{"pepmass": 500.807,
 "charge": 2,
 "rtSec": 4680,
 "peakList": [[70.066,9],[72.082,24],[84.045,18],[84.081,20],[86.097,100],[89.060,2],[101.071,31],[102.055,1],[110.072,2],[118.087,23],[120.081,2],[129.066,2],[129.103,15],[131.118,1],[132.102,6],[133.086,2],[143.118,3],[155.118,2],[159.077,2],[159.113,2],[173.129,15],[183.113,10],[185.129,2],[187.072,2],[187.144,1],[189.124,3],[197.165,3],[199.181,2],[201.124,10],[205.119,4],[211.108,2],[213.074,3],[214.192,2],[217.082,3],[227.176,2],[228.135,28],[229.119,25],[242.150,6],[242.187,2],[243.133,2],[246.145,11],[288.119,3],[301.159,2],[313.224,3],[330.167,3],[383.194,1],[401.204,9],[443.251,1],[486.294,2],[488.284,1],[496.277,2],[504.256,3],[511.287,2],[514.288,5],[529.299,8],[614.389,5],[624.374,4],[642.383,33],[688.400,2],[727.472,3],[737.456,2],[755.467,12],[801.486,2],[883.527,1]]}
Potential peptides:
  KLASELIQV - 0.99
Calculated monoisotopic mass: 999.5964 Da | Explained intensity: 77% | Backbone bonds with an ion: 6 of 8 | Protein's organism: Homo sapiens | Stretches of unproven order: K1-L2, S4-E5
Matched peaks:
72.082 → immonium V
84.045 → immonium E-H2O
84.081 → immonium K-NH3
86.097 → immonium L/I
101.071 → immonium Q
102.055 → immonium E
118.087 → y_1
159.077 → int(AS)
185.129 → int(LA)
199.181 → int(LI-CO)
214.192 → a_2
217.082 → int(SE)
227.176 → int(LI)
228.135 → y_2-H2O
229.119 → y_2-NH3
242.150 → int(IQ)
242.187 → b_2
243.133 → int(EL)
246.145 → y_2
288.119 → int(ASE)
313.224 → b_3
330.167 → int(SEL)
401.204 → int(LASE)
443.251 → int(SELI)
511.287 → b_5-H2O
529.299 → b_5
614.389 → a_6
624.374 → b_6-H2O
642.383 → b_6
727.472 → a_7
737.456 → b_7-H2O
755.467 → b_7
883.527 → b_8

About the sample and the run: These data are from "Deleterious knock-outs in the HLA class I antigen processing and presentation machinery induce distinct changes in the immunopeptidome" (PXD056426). Derived from Homo sapiens. Experimental condition: strain: HAP1; material: cultured cells; extract: HLA class I immunopeptides (W6/32 immunoprecipitation). The peptides were analyzed without enzymatic digestion. MS/MS on Q Exactive HF, fragmentation by HCD.